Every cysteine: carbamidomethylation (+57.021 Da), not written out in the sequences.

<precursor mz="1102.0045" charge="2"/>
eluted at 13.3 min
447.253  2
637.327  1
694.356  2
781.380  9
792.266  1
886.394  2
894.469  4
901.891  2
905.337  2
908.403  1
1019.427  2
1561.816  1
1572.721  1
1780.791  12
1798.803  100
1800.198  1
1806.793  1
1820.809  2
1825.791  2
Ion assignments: 1798.803: y17; 1780.791: y17-H2O
Proposed peptide: M(+15.99)TVGDVTSVNAHGTSTPQNDR (0.60)

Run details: The peptides result from digestion with trypsin. Data were collected with CID fragmentation on timsTOF Pro.